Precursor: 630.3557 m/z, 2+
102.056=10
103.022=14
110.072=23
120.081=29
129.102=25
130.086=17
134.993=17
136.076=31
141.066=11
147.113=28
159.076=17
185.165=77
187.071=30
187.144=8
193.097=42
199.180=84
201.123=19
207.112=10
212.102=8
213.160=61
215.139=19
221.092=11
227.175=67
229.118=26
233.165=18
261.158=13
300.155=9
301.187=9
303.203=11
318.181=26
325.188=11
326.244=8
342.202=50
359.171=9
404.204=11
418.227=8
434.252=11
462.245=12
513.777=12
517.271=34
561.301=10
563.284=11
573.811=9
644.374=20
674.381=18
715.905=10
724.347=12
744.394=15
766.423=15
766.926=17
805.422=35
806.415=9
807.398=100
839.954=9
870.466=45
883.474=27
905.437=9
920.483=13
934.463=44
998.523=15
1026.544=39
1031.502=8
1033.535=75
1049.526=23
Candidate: LIVEMLEREK
How sure: secure, 99%
Chemical formula: C55H98N14O17S
Theoretical neutral mass: 1258.6955 Da
Mass error: +1.1 ppm
Intensity explained: 34%
Bond coverage: 7 of 9
Protein match: Microtubule-actin cross-linking factor 1, isoforms 1/2/3/4 (Macf1, Q9QXZ0)
Residues: 408-417
Residues whose order the peaks leave open: E7-E9
Marked peaks: immonium E at 102.06, y1-H2O+ at 129.10, y1-NH3+ at 130.09, y1+ at 147.11, a2+ at 199.18, b2+ at 227.18, b3+ at 326.24, int IVE at 342.20, y8++ at 517.27, y4+ at 561.30, y9++ at 573.81, y5+ at 674.38, y6+ at 805.42, y7+ at 934.46, y8+ at 1033.54
Probable second peptide in the scan: LFGAPEPSTIAR/2 at m/z 629.84, with b2+ at 261.16, b3+ at 318.18, y6+ at 644.37, y8+ at 870.47, y10+ at 998.52

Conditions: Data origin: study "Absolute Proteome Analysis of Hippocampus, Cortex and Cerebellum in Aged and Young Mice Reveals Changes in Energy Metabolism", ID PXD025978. Material from Mus musculus was analysed. Sample conditions: strain: C57BL/10J; extract: SDS lysate, MED FASP LysC and trypsin digest. Protease for the digest: trypsin. Instrument: Q Exactive HF; fragmentation: HCD.